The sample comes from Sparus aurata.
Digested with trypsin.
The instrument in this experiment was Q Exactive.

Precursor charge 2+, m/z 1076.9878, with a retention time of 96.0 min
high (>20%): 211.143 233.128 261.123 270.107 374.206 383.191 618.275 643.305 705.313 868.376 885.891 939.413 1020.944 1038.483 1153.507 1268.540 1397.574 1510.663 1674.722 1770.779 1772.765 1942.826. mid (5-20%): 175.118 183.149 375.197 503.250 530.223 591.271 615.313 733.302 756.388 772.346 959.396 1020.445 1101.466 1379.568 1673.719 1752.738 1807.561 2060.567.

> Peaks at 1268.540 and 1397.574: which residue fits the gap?
Measured gap 129.034 versus residue mass 129.043: a match to glutamate (E).

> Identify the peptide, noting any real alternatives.
LPGDPYLEDDVAYNSEAER
Estimated confidence: almost certain, 99%

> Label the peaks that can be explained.
y(1) 175.118
a(2) 183.149
b(2) 211.143
int PY-CO 233.128
int PY 261.123
int PGD 270.107
int PYL 374.206
y(3) 375.197
b(4) 383.191
int PYLE 503.250
int PGDPY 530.223
y(5) 591.271
a(6) 615.313
int PYLED 618.275
b(6) 643.305
y(6) 705.313
int PYLEDD 733.302
b(7) 756.388
y(7) 868.376
y(15)^2 885.891
y(8) 939.413
y(18)^2 1020.445
y(9) 1038.483
y(10) 1153.507
y(11) 1268.540
y(12)-H2O 1379.568
y(12) 1397.574
y(13) 1510.663
y(14) 1673.719
y(14) 13C 1674.722
y(15) 1770.779
y(17) 1942.826